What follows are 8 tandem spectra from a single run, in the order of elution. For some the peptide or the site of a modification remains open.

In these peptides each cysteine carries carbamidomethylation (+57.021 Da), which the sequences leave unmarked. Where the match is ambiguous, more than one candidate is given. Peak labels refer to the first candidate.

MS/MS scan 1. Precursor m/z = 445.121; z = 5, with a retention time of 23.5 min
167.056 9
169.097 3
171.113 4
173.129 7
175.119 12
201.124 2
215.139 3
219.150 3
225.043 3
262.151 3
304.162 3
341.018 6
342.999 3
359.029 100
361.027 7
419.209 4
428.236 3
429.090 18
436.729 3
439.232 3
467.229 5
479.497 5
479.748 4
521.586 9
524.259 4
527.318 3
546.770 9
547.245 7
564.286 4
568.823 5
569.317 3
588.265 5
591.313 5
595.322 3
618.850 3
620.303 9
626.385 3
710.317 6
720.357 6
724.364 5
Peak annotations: none
Interpretation: none found
Measured neutral mass: 2220.569 Da

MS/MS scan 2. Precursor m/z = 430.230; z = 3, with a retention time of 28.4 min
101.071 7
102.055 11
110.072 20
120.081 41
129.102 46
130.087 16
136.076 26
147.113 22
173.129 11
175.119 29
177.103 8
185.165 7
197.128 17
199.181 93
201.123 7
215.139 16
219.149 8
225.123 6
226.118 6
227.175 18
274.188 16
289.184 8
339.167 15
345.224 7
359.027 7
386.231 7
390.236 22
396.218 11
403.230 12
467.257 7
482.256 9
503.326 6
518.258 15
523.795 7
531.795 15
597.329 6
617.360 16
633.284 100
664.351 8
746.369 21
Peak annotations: none
Interpretation: unassigned
Measured neutral mass: 1287.668 Da

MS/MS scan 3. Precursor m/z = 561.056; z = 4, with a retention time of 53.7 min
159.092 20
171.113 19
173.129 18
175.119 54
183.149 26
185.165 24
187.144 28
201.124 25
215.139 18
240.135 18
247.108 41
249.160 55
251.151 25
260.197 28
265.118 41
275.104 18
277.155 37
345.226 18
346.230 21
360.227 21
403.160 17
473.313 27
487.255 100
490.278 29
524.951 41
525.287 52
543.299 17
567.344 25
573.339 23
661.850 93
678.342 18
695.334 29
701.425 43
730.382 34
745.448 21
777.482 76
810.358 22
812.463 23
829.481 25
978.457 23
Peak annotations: none
Interpretation: unknown
Measured neutral mass: 2240.195 Da

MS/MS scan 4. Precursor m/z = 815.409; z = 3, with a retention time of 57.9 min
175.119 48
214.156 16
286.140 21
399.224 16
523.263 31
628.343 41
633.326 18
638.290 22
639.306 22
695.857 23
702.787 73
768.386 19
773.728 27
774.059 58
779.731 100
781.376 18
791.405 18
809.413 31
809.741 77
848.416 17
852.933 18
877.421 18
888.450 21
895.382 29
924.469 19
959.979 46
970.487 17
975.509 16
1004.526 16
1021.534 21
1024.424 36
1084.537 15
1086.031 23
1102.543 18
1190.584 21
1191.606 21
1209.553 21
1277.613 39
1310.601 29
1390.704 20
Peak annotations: none
Interpretation: not identified
Measured neutral mass: 2443.205 Da

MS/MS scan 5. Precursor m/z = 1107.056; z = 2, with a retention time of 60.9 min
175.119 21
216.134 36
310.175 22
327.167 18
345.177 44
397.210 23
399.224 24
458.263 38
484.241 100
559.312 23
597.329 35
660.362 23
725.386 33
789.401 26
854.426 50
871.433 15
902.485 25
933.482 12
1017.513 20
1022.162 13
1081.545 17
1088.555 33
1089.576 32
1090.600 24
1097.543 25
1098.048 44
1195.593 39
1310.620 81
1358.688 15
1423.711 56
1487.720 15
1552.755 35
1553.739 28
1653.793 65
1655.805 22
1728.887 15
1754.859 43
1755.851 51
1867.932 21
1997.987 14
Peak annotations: none
Interpretation: no confident match
Measured neutral mass: 2212.097 Da

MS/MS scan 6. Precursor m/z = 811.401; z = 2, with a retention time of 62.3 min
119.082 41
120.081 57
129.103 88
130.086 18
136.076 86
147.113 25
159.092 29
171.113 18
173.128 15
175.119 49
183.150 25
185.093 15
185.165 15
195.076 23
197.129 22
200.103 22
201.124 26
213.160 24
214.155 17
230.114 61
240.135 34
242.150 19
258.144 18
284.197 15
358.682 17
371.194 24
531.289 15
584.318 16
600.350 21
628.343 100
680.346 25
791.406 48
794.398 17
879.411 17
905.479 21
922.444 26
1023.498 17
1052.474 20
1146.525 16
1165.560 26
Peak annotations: none
Interpretation: unidentified
Measured neutral mass: 1620.787 Da

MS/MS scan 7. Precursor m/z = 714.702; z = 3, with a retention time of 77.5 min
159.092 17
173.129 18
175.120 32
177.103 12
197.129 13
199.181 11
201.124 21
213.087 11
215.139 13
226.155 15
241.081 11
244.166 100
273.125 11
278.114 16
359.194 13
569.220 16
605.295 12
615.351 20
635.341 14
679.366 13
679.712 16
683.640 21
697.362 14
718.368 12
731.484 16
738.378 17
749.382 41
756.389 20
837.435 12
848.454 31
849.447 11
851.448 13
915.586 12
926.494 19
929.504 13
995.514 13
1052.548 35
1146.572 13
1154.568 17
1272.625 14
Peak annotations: none
Interpretation: unassigned
Measured neutral mass: 2141.084 Da

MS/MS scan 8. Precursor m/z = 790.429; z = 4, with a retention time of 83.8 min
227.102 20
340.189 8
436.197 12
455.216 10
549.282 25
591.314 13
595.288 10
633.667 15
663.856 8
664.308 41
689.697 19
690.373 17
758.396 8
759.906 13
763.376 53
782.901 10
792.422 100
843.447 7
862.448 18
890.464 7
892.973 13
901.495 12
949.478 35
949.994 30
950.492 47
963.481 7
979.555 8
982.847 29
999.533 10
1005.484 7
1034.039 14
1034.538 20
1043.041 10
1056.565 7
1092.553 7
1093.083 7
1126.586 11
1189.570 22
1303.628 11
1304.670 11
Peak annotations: none
Interpretation: no reliable match
Measured neutral mass: 3157.687 Da
Several fragments fit a peptide of similar m/z: SDVLETVVLINPSDEAVSTEVR (3+), giving y5 591.314, b8 843.447, y8 890.464, y9 1005.484, y11 1189.570

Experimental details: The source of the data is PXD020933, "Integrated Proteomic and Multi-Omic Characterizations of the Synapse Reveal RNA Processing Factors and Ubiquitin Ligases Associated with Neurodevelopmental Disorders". Species listed for the study: Homo sapiens and Mus musculus. Sample details: strain: hiPSC-derived induced neurons; material: induced neurons; time: 3 weeks; extract: postsynaptic density fraction. Protease for the digest: trypsin. Tandem mass spectra were obtained on Q Exactive by means of HCD fragmentation.